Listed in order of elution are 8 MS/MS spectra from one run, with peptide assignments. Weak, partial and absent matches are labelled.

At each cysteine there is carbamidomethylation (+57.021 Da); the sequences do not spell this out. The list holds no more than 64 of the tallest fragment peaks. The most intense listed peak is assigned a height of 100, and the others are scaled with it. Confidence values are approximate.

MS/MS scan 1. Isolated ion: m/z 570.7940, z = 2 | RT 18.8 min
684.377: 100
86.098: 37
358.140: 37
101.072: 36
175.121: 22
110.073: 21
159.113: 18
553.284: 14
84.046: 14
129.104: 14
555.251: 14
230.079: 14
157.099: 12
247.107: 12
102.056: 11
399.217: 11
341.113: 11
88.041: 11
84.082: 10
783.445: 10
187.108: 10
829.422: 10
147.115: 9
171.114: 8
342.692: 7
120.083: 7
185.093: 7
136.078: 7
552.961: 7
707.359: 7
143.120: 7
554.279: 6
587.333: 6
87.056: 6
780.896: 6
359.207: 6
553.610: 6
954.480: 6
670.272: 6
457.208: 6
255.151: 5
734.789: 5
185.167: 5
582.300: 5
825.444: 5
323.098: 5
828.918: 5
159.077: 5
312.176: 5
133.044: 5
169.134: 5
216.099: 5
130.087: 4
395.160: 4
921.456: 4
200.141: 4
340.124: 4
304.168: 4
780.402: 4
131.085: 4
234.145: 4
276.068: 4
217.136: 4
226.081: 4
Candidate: DNQVPVESPR (0.98)
Annotation:
684.377: 100 "y6"
86.098: 37 "?"
358.140: 37 "b3"
101.072: 36 "immonium Q"
175.121: 22 "y1"
110.073: 21 "?"
159.113: 18 "?"
553.284: 14 "?"
84.046: 14 "immonium E-18"
129.104: 14 "?"
555.251: 14 "?"
230.079: 14 "b2"
157.099: 12 "?"
247.107: 12 "?"
102.056: 11 "immonium E"
399.217: 11 "?"
341.113: 11 "b3-17"
88.041: 11 "a1"
84.082: 10 "?"
783.445: 10 "y7"
187.108: 10 "?"
829.422: 10 "?"
147.115: 9 "?"
171.114: 8 "?"
342.692: 7 "y6(2+)"
120.083: 7 "?"
185.093: 7 "?"
136.078: 7 "?"
552.961: 7 "?"
707.359: 7 "?"
143.120: 7 "?"
554.279: 6 "?"
587.333: 6 "?"
87.056: 6 "immonium N"
780.896: 6 "?"
359.207: 6 "y3"
553.610: 6 "?"
954.480: 6 "?"
670.272: 6 "?"
457.208: 6 "b4"
255.151: 5 "y2-17"
734.789: 5 "?"
185.167: 5 "?"
582.300: 5 "?"
825.444: 5 "?"
323.098: 5 "?"
828.918: 5 "?"
159.077: 5 "?"
312.176: 5 "?"
133.044: 5 "?"
169.134: 5 "?"
216.099: 5 "?"
130.087: 4 "?"
395.160: 4 "?"
921.456: 4 "?"
200.141: 4 "?"
340.124: 4 "?"
304.168: 4 "?"
780.402: 4 "?"
131.085: 4 "?"
234.145: 4 "?"
276.068: 4 "?"
217.136: 4 "?"
226.081: 4 "?"

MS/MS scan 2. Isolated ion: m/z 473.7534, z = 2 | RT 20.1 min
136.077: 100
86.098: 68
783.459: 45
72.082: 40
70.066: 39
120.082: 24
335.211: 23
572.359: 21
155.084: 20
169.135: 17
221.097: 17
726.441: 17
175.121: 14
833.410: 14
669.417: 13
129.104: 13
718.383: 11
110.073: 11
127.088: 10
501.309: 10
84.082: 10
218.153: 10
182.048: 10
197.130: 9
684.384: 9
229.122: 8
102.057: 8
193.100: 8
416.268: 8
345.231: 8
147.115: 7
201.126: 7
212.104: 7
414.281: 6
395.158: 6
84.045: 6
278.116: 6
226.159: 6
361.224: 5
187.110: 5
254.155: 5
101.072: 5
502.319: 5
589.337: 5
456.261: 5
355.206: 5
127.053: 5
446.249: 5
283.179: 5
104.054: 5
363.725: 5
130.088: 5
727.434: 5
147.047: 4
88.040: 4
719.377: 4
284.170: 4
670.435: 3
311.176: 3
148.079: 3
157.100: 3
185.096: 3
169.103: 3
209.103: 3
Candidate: IDEDIVSR (0.75) / another sequence or form (0.25)
Annotation:
136.077: 100 "?"
86.098: 68 "immonium L/I"
783.459: 45 "?"
72.082: 40 "immonium V"
70.066: 39 "?"
120.082: 24 "?"
335.211: 23 "?"
572.359: 21 "?"
155.084: 20 "?"
169.135: 17 "?"
221.097: 17 "?"
726.441: 17 "?"
175.121: 14 "y1"
833.410: 14 "y7"
669.417: 13 "?"
129.104: 13 "?"
718.383: 11 "y6"
110.073: 11 "?"
127.088: 10 "?"
501.309: 10 "?"
84.082: 10 "?"
218.153: 10 "?"
182.048: 10 "?"
197.130: 9 "?"
684.384: 9 "?"
229.122: 8 "b2"
102.057: 8 "immonium E"
193.100: 8 "?"
416.268: 8 "?"
345.231: 8 "?"
147.115: 7 "?"
201.126: 7 "a2"
212.104: 7 "?"
414.281: 6 "?"
395.158: 6 "?"
84.045: 6 "immonium E-18"
278.116: 6 "?"
226.159: 6 "?"
361.224: 5 "y3"
187.110: 5 "?"
254.155: 5 "?"
101.072: 5 "?"
502.319: 5 "?"
589.337: 5 "y5"
456.261: 5 "?"
355.206: 5 "?"
127.053: 5 "?"
446.249: 5 "?"
283.179: 5 "?"
104.054: 5 "?"
363.725: 5 "?"
130.088: 5 "?"
727.434: 5 "?"
147.047: 4 "?"
88.040: 4 "immonium D"
719.377: 4 "?"
284.170: 4 "?"
670.435: 3 "?"
311.176: 3 "?"
148.079: 3 "?"
157.100: 3 "?"
185.096: 3 "?"
169.103: 3 "?"
209.103: 3 "?"

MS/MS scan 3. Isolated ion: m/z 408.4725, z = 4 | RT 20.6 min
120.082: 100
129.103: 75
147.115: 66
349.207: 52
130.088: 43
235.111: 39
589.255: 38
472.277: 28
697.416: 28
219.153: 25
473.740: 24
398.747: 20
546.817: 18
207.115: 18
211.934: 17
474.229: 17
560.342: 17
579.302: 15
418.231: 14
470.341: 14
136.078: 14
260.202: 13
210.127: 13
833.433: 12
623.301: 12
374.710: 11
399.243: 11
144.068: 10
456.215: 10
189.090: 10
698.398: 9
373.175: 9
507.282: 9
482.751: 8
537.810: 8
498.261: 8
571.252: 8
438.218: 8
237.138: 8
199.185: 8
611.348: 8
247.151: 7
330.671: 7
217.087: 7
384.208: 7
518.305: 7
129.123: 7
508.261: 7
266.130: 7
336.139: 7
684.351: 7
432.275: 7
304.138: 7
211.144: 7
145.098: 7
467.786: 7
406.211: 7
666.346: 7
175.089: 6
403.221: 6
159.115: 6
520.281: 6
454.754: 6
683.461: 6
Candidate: DTKEDVFVHQTAIK (0.99)
Annotation:
120.082: 100 "immonium F"
129.103: 75 "y1-18"
147.115: 66 "y1"
349.207: 52 "y6(2+)"
130.088: 43 "y1-17"
235.111: 39 "?"
589.255: 38 "b5"
472.277: 28 "y8(2+)"
697.416: 28 "y6"
219.153: 25 "?"
473.740: 24 "?"
398.747: 20 "y7(2+)"
546.817: 18 "?"
207.115: 18 "?"
211.934: 17 "?"
474.229: 17 "b4"
560.342: 17 "y5"
579.302: 15 "?"
418.231: 14 "?"
470.341: 14 "?"
136.078: 14 "?"
260.202: 13 "y2"
210.127: 13 "?"
833.433: 12 "?"
623.301: 12 "?"
374.710: 11 "?"
399.243: 11 "?"
144.068: 10 "?"
456.215: 10 "b4-18"
189.090: 10 "a2"
698.398: 9 "?"
373.175: 9 "int KED"
507.282: 9 "?"
482.751: 8 "?"
537.810: 8 "?"
498.261: 8 "?"
571.252: 8 "b5-18"
438.218: 8 "int HQTA"
237.138: 8 "?"
199.185: 8 "?"
611.348: 8 "?"
247.151: 7 "?"
330.671: 7 "?"
217.087: 7 "b2"
384.208: 7 "int FVH"
518.305: 7 "?"
129.123: 7 "?"
508.261: 7 "?"
266.130: 7 "?"
336.139: 7 "?"
684.351: 7 "?"
432.275: 7 "?"
304.138: 7 "?"
211.144: 7 "?"
145.098: 7 "?"
467.786: 7 "?"
406.211: 7 "?"
666.346: 7 "?"
175.089: 6 "?"
403.221: 6 "?"
159.115: 6 "?"
520.281: 6 "?"
454.754: 6 "?"
683.461: 6 "?"

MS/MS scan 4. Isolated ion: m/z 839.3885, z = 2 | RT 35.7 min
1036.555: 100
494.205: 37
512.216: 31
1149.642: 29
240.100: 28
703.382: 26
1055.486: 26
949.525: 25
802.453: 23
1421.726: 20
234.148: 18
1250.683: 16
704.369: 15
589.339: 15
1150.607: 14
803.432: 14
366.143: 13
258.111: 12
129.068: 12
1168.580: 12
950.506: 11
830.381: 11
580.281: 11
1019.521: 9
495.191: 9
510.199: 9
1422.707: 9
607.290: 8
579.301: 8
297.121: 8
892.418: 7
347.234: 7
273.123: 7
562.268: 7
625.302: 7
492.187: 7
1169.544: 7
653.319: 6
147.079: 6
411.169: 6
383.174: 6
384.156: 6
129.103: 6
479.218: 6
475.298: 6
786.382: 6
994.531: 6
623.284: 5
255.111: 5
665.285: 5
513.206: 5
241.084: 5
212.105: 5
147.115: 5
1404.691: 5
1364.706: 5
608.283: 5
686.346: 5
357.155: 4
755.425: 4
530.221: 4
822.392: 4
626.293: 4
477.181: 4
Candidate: ENEHIYNLWCSGR (0.90)
Annotation:
1036.555: 100 "?"
494.205: 37 "?"
512.216: 31 "?"
1149.642: 29 "?"
240.100: 28 "?"
703.382: 26 "?"
1055.486: 26 "y8"
949.525: 25 "?"
802.453: 23 "?"
1421.726: 20 "?"
234.148: 18 "?"
1250.683: 16 "?"
704.369: 15 "?"
589.339: 15 "?"
1150.607: 14 "?"
803.432: 14 "?"
366.143: 13 "?"
258.111: 12 "?"
129.068: 12 "?"
1168.580: 12 "?"
950.506: 11 "?"
830.381: 11 "p-18(2+)"
580.281: 11 "?"
1019.521: 9 "?"
495.191: 9 "?"
510.199: 9 "b4"
1422.707: 9 "?"
607.290: 8 "?"
579.301: 8 "?"
297.121: 8 "?"
892.418: 7 "y7"
347.234: 7 "?"
273.123: 7 "?"
562.268: 7 "?"
625.302: 7 "?"
492.187: 7 "b4-18"
1169.544: 7 "?"
653.319: 6 "y10(2+)"
147.079: 6 "?"
411.169: 6 "?"
383.174: 6 "?"
384.156: 6 "?"
129.103: 6 "?"
479.218: 6 "?"
475.298: 6 "?"
786.382: 6 "?"
994.531: 6 "?"
623.284: 5 "b5"
255.111: 5 "?"
665.285: 5 "y5"
513.206: 5 "?"
241.084: 5 "?"
212.105: 5 "?"
147.115: 5 "?"
1404.691: 5 "?"
1364.706: 5 "?"
608.283: 5 "?"
686.346: 5 "?"
357.155: 4 "?"
755.425: 4 "?"
530.221: 4 "?"
822.392: 4 "?"
626.293: 4 "?"
477.181: 4 "?"

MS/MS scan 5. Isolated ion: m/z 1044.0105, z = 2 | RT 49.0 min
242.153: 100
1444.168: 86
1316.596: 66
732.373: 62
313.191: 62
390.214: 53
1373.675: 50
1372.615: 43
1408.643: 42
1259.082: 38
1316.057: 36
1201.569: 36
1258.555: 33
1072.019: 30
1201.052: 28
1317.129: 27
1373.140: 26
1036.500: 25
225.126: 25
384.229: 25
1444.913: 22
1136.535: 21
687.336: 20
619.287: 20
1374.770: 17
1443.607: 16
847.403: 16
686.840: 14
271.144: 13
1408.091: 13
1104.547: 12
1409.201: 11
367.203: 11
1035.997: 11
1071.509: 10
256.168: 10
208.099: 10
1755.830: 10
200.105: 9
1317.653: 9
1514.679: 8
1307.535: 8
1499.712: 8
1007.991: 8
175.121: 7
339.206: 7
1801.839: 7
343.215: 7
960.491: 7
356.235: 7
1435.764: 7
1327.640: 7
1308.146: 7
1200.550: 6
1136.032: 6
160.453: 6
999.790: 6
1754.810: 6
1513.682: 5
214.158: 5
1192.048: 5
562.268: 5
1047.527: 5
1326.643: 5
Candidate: GGRPAM[Oxidation]EPGNGSLDLGGDSAGR (0.85) / another sequence or form (0.15)
Annotation:
242.153: 100 "?"
1444.168: 86 "?"
1316.596: 66 "?"
732.373: 62 "y8"
313.191: 62 "?"
390.214: 53 "y4"
1373.675: 50 "?"
1372.615: 43 "?"
1408.643: 42 "?"
1259.082: 38 "?"
1316.057: 36 "?"
1201.569: 36 "y13-17"
1258.555: 33 "?"
1072.019: 30 "?"
1201.052: 28 "?"
1317.129: 27 "?"
1373.140: 26 "?"
1036.500: 25 "?"
225.126: 25 "?"
384.229: 25 "?"
1444.913: 22 "?"
1136.535: 21 "?"
687.336: 20 "y15(2+) iso1"
619.287: 20 "y7"
1374.770: 17 "?"
1443.607: 16 "?"
847.403: 16 "y9"
686.840: 14 "y15(2+)"
271.144: 13 "?"
1408.091: 13 "?"
1104.547: 12 "y12"
1409.201: 11 "?"
367.203: 11 "?"
1035.997: 11 "?"
1071.509: 10 "?"
256.168: 10 "?"
208.099: 10 "?"
1755.830: 10 "?"
200.105: 9 "?"
1317.653: 9 "?"
1514.679: 8 "?"
1307.535: 8 "?"
1499.712: 8 "?"
1007.991: 8 "?"
175.121: 7 "y1"
339.206: 7 "?"
1801.839: 7 "?"
343.215: 7 "?"
960.491: 7 "y10"
356.235: 7 "?"
1435.764: 7 "?"
1327.640: 7 "?"
1308.146: 7 "?"
1200.550: 6 "?"
1136.032: 6 "?"
160.453: 6 "?"
999.790: 6 "?"
1754.810: 6 "?"
1513.682: 5 "?"
214.158: 5 "?"
1192.048: 5 "?"
562.268: 5 "y6"
1047.527: 5 "y11"
1326.643: 5 "?"

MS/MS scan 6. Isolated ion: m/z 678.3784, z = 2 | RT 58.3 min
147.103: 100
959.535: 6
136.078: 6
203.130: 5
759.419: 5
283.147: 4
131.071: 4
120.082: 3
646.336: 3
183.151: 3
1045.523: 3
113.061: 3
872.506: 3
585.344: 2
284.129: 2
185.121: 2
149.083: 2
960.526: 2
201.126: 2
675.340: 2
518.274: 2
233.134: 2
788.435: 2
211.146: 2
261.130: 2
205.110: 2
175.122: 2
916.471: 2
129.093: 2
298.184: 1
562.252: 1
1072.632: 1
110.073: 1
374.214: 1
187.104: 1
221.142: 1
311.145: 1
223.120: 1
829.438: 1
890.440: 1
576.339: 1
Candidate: DAPLSLLQTQGGR (0.90)
Annotation:
147.103: 100 "?"
959.535: 6 "y9"
136.078: 6 "?"
203.130: 5 "?"
759.419: 5 "y7"
283.147: 4 "?"
131.071: 4 "?"
120.082: 3 "?"
646.336: 3 "y6"
183.151: 3 "?"
1045.523: 3 "?"
113.061: 3 "?"
872.506: 3 "y8"
585.344: 2 "y11(2+)"
284.129: 2 "b3"
185.121: 2 "?"
149.083: 2 "?"
960.526: 2 "?"
201.126: 2 "?"
675.340: 2 "?"
518.274: 2 "y5"
233.134: 2 "?"
788.435: 2 "?"
211.146: 2 "?"
261.130: 2 "?"
205.110: 2 "?"
175.122: 2 "y1"
916.471: 2 "?"
129.093: 2 "?"
298.184: 1 "?"
562.252: 1 "?"
1072.632: 1 "y10"
110.073: 1 "?"
374.214: 1 "?"
187.104: 1 "?"
221.142: 1 "?"
311.145: 1 "?"
223.120: 1 "?"
829.438: 1 "?"
890.440: 1 "?"
576.339: 1 "y11-18(2+)"

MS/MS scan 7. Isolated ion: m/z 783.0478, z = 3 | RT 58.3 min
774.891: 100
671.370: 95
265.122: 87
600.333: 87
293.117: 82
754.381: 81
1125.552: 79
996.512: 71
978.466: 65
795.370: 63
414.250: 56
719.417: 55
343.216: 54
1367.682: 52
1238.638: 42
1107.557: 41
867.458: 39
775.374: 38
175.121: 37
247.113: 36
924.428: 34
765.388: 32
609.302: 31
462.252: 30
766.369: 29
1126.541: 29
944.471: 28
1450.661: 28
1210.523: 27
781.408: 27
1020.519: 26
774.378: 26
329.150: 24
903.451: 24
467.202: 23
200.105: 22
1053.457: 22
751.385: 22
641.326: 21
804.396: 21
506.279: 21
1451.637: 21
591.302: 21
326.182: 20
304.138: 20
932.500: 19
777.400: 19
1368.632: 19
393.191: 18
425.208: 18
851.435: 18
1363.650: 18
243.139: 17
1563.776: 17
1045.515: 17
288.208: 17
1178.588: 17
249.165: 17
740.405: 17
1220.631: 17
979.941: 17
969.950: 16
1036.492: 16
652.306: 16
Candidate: EYVPSAHLSGTCTCLAWAPAR (0.99)
Annotation:
774.891: 100 "?"
671.370: 95 "y6"
265.122: 87 "a2"
600.333: 87 "y5"
293.117: 82 "b2"
754.381: 81 "?"
1125.552: 79 "?"
996.512: 71 "?"
978.466: 65 "y18(2+)"
795.370: 63 "?"
414.250: 56 "y4"
719.417: 55 "?"
343.216: 54 "y3"
1367.682: 52 "?"
1238.638: 42 "?"
1107.557: 41 "?"
867.458: 39 "?"
775.374: 38 "?"
175.121: 37 "y1"
247.113: 36 "?"
924.428: 34 "?"
765.388: 32 "?"
609.302: 31 "?"
462.252: 30 "?"
766.369: 29 "b7-18"
1126.541: 29 "?"
944.471: 28 "y8"
1450.661: 28 "y13"
1210.523: 27 "?"
781.408: 27 "?"
1020.519: 26 "?"
774.378: 26 "?"
329.150: 24 "?"
903.451: 24 "?"
467.202: 23 "?"
200.105: 22 "?"
1053.457: 22 "?"
751.385: 22 "?"
641.326: 21 "?"
804.396: 21 "?"
506.279: 21 "int PSAHL"
1451.637: 21 "?"
591.302: 21 "?"
326.182: 20 "y3-17"
304.138: 20 "?"
932.500: 19 "?"
777.400: 19 "?"
1368.632: 19 "?"
393.191: 18 "int PSAH"
425.208: 18 "?"
851.435: 18 "?"
1363.650: 18 "y12"
243.139: 17 "?"
1563.776: 17 "y14"
1045.515: 17 "y9"
288.208: 17 "?"
1178.588: 17 "?"
249.165: 17 "?"
740.405: 17 "?"
1220.631: 17 "?"
979.941: 17 "?"
969.950: 16 "y18-17(2+)"
1036.492: 16 "?"
652.306: 16 "?"

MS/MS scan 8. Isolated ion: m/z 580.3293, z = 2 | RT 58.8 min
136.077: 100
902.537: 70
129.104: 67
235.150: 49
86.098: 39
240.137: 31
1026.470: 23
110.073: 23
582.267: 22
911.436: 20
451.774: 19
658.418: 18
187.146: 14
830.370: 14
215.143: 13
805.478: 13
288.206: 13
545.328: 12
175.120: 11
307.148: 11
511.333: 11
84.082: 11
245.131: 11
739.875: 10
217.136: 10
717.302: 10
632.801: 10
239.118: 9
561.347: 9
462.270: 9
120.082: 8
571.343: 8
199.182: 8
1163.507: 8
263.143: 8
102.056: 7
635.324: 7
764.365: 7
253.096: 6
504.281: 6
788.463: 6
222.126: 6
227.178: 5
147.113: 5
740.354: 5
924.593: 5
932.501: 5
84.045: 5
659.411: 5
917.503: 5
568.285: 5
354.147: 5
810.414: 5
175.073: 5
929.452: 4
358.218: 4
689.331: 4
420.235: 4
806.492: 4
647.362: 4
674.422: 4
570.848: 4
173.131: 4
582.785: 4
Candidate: ELENLVSSLR (0.80) / another sequence or form (0.20)
Annotation:
136.077: 100 "?"
902.537: 70 "?"
129.104: 67 "?"
235.150: 49 "?"
86.098: 39 "immonium L/I"
240.137: 31 "?"
1026.470: 23 "?"
110.073: 23 "?"
582.267: 22 "b5-17"
911.436: 20 "?"
451.774: 19 "?"
658.418: 18 "?"
187.146: 14 "?"
830.370: 14 "?"
215.143: 13 "a2"
805.478: 13 "?"
288.206: 13 "y2"
545.328: 12 "?"
175.120: 11 "y1"
307.148: 11 "?"
511.333: 11 "?"
84.082: 11 "?"
245.131: 11 "?"
739.875: 10 "?"
217.136: 10 "?"
717.302: 10 "?"
632.801: 10 "?"
239.118: 9 "?"
561.347: 9 "y5"
462.270: 9 "y4"
120.082: 8 "?"
571.343: 8 "?"
199.182: 8 "?"
1163.507: 8 "?"
263.143: 8 "?"
102.056: 7 "a1"
635.324: 7 "?"
764.365: 7 "?"
253.096: 6 "?"
504.281: 6 "?"
788.463: 6 "y7"
222.126: 6 "?"
227.178: 5 "?"
147.113: 5 "?"
740.354: 5 "?"
924.593: 5 "?"
932.501: 5 "?"
84.045: 5 "immonium E-18"
659.411: 5 "?"
917.503: 5 "y8"
568.285: 5 "?"
354.147: 5 "?"
810.414: 5 "?"
175.073: 5 "?"
929.452: 4 "?"
358.218: 4 "?"
689.331: 4 "?"
420.235: 4 "?"
806.492: 4 "?"
647.362: 4 "?"
674.422: 4 "y6"
570.848: 4 "?"
173.131: 4 "?"
582.785: 4 "?"

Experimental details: Sample: Homo sapiens. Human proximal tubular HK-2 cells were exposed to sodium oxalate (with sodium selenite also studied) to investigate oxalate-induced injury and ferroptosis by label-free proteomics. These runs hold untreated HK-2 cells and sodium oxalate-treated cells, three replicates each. The sample: strain: HK-2; material: cells; treatment: sodium oxalate. The digesting enzyme was trypsin. Fragmentation by HCD; spectra measured on Q Exactive.